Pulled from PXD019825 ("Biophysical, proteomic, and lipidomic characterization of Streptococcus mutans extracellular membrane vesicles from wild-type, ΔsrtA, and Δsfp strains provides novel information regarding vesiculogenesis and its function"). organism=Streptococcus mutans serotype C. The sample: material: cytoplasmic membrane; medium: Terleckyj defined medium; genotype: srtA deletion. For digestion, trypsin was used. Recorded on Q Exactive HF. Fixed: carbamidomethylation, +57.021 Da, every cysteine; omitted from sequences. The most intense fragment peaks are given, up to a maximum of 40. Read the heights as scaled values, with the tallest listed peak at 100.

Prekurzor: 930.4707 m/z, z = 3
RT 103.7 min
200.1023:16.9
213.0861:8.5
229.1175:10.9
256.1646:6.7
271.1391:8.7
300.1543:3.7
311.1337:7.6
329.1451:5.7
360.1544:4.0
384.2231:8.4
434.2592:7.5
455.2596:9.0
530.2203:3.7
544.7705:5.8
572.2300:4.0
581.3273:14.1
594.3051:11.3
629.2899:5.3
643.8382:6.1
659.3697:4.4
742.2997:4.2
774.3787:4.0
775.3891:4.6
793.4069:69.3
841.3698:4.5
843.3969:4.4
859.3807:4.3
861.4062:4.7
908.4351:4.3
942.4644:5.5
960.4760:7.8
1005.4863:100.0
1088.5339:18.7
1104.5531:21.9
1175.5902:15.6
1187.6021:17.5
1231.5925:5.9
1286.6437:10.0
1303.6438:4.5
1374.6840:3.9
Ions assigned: 200.1023: int. AQ; 213.0861: int. PD; 229.1175: int. VE; 256.1646: b3; 271.1391: int. AQA; 300.1543: int. VEA; 311.1337: int. EAQ-H2O; 329.1451: int. EAQ; 360.1544: int. PDF; 384.2231: b4; 434.2592: y4; 455.2596: b5; 572.2300: int. PDPDF; 581.3273: y5; 774.3787: b8; 775.3891: y7-H2O; 793.4069: y7; 843.3969: b9-H2O; 861.4062: b9; 908.4351: y8; 942.4644: b10-H2O; 960.4760: b10; 1005.4863: y9; 1088.5339: b11; 1104.5531: y10; 1175.5902: y11; 1187.6021: b12; 1303.6438: y12; 1374.6840: y13
Sequence: ALAQAGFDSVQVVEAQAVPDPDFSTVK (near certain)
Monoisotopic mass: 2788.3919 Da
Explained intensity: 86%
Backbone bonds with an ion: 17 of 26
Source protein: Phosphoglucomutase (IGS65_002860, A0AAX1K4R5)
Position in protein: 248-274
Precursor neutral mass: 2788.390 Da
Residues the ladder does not order: A1-A3, G6-D8, V13-E14, P21-D22, S24-K27